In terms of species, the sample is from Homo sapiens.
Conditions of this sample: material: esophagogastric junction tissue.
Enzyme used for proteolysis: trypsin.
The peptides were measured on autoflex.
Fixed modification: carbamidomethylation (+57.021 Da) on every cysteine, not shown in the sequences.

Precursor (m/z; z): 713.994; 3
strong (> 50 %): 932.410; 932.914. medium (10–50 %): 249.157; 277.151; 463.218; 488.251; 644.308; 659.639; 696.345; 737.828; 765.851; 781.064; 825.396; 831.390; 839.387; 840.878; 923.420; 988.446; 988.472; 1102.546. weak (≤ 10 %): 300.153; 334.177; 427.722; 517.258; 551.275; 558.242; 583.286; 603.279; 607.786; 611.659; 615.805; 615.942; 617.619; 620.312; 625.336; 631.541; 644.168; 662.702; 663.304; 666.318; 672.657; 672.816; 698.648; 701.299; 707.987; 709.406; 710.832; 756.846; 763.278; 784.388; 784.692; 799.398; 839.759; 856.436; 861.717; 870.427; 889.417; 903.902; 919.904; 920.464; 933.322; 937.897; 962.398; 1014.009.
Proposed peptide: YLGEFGEDQIYEAHQQGR
Estimated probability: 99%
Modifications: none; Backbone bonds with an ion: 11 of 17; Taxon: Homo sapiens; Peptide ends: one end was not made by the enzyme; Residues the ladder does not order: G6-E7, D8-Q9, A13-H14, Q15-R18
Matched peaks: 488.251 -> y4, 696.345 -> y6, 825.396 -> y7, 988.472 -> y8, 551.275 -> y9++, 672.816 -> y11++, 765.851 -> y13++, 839.387 -> y14++, 903.902 -> y15++, 932.410 -> y16++, 659.639 -> y17+++, 277.151 -> b2, 334.177 -> b3, 463.218 -> b4, 756.846 -> y13-H2O++, 923.420 -> y16-H2O++, 249.157 -> a2, 707.987 -> precursor-H2O+++, 300.153 -> internal LGE, 932.914 -> y16++ 13C